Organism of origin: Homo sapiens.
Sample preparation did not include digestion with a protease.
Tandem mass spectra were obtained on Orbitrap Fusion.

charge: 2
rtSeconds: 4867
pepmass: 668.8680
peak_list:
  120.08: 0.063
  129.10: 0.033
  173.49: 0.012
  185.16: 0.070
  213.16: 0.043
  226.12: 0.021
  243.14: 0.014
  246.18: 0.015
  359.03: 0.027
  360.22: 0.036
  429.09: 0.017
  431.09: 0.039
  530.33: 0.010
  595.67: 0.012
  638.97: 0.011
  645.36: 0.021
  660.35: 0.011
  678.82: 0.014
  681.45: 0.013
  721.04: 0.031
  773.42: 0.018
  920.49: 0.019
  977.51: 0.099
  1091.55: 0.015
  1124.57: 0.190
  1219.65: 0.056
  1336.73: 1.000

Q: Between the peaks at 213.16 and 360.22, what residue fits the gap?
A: gap=147.06; residue=phenylalanine (F); residue mass=147.07

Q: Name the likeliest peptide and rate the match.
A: VLFGFQDAVNKV [99%]

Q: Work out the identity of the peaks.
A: 120.08 -> F immonium; 185.16 -> a2; 213.16 -> b2; 246.18 -> y2; 360.22 -> b3; 530.33 -> y5; 645.36 -> y6; 660.35 -> precursor-NH3(2+); 773.42 -> y7; 920.49 -> y8; 977.51 -> b9; 1091.55 -> b10; 1124.57 -> y10; 1219.65 -> b11; 1336.73 -> precursor

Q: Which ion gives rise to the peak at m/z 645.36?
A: The m/z 645.36 peak is y6, meaning the last 6 residues (DAVNKV), charge 1+.

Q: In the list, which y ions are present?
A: y2, y5, y6, y7, y8 and y10.